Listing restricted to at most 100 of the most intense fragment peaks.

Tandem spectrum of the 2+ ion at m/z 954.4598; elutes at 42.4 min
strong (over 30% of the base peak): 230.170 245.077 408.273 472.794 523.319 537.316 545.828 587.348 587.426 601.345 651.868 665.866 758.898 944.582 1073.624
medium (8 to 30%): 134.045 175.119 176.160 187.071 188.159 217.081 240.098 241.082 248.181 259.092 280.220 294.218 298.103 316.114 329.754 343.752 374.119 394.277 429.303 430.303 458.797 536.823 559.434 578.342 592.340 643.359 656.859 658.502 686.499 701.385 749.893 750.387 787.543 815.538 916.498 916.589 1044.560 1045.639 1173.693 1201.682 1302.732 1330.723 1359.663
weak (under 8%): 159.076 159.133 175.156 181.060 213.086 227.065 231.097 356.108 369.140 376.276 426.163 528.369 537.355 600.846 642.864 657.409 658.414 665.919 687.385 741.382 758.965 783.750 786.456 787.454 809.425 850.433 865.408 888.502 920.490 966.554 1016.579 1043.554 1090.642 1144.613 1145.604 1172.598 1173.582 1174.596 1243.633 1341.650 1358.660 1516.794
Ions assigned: b9²⁺ (758.898), b6²⁺ (601.345), intact tag (230.170), b7²⁺ (665.866), y2-H2O (245.077), b1 (587.426), b5 (1073.624), b4 (944.582), y1 (134.045), b9-NH3²⁺ (750.387), b8²⁺ (701.385), b3 (815.538), b6 (1201.682), a4 (916.589), b9-H2O²⁺ (749.893), a1 (559.434), b7 (1330.723), b2 (686.499), a2 (658.502), a6 (1173.693), internal EAD-H2O (298.103), internal EAD (316.114), b7-H2O²⁺ (656.859), y3-H2O (374.119), b6-H2O²⁺ (592.340), a7 (1302.732), a3 (787.543), b9 (1516.794)
Best hit: [TMT6plex]-K[TMT6plex]VEEEQEADEED 0.99
Elemental formula: C73[13C]8H128N16[15N]2O34; Monoisotopic mass: 1906.9049 Da; Precursor mass error: +0.1 ppm; Bond coverage: 10 of 11; Precursor neutral mass: 1906.905 Da; Specificity: one end was not made by the enzyme; Residues whose order the peaks leave open: none

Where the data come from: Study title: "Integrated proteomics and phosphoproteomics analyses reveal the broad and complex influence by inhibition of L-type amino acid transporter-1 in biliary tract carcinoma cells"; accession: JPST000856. organism=Homo sapiens. Sample details: strain: KKU-213; material: biliary tract cancer cells; extract: IMAC phosphopeptide enrichment. The proteins underwent trypsin digestion. Instrument used: Q Exactive.